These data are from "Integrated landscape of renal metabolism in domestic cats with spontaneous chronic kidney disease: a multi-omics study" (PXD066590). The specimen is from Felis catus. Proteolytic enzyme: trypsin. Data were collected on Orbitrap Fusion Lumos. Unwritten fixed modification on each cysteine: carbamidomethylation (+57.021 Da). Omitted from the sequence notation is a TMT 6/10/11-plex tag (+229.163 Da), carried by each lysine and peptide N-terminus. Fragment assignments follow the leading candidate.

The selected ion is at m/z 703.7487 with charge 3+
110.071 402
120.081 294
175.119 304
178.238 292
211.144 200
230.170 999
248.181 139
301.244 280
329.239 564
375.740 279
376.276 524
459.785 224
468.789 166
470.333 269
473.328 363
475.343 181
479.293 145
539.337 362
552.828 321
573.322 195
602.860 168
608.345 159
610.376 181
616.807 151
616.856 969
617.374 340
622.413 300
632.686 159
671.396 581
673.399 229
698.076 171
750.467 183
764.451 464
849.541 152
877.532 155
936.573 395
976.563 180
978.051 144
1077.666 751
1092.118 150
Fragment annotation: y(1) +K (376.276) | y(2) +P (473.328) | y(5) +FGS (764.451) | y(6) +L (877.532) | b(5)++ (479.293) | b(6)++ +F (552.828) | b(7)++ +Q (616.856) | b(8)++ +L (673.399) | b(7)-NH3++ (608.345) | prec-NH3+++ (698.076) | imm(F) (120.081) | intact tag (230.170)
Putative peptide: DKSPAFQLFGSPK
How sure: 0.99
Runners-up: none
Elemental formula: C90[13C]12H160N19[15N]3O25 | Monoisotopic mass: 2108.2239 Da | Cleavages seen: 6 of 12 | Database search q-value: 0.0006 | Protein match: Lactotransferrin (LTF, A0ABI7ZHK1) | Position in protein: 300-312 | Species: Felis catus